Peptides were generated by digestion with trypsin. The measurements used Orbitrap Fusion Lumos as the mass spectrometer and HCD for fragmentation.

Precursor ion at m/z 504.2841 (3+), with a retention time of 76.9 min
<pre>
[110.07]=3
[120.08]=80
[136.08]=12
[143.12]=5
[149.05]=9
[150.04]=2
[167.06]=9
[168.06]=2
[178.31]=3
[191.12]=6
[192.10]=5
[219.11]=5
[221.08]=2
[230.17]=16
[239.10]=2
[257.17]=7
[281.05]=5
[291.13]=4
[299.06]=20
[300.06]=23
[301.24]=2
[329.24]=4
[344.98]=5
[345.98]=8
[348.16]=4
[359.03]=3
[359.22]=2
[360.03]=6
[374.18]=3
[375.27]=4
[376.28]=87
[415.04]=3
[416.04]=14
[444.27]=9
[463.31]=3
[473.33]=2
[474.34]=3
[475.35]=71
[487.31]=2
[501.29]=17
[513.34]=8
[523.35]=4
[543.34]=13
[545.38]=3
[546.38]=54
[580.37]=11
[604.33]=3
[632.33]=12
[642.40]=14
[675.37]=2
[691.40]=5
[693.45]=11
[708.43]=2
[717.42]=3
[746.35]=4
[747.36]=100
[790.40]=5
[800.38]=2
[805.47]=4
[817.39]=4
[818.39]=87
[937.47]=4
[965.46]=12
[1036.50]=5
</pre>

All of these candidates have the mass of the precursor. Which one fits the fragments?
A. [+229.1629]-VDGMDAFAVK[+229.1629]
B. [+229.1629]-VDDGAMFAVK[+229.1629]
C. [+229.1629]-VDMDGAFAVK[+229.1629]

A, sequence [+229.1629]-VDGMDAFAVK[+229.1629]. Per candidate, the matched b and y ions number 12 for A, 9 for B and 10 for C.

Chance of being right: 0.99
Marked peaks: 120.08 immonium F; 191.12 int. AF-CO; 219.11 int. AF; 230.17 tag ion; 301.24 a1; 329.24 b1; 376.28 y1; 444.27 b2; 475.35 y2; 501.29 b3; 546.38 y3; 604.33 a4; 632.33 b4; 693.45 y4; 747.36 b5; 790.40 a6; 800.38 b6-H2O; 818.39 b6; 937.47 a7; 965.46 b7; 1036.50 b8
Probable second peptide in the scan: [+229.1629]-ALEVYQGFK[+229.1629], charge 3, m/z 504.97; its peaks: 523.35 y2; 543.34 b3; 580.37 y3; 642.40 b4; 708.43 y4; 805.47 b5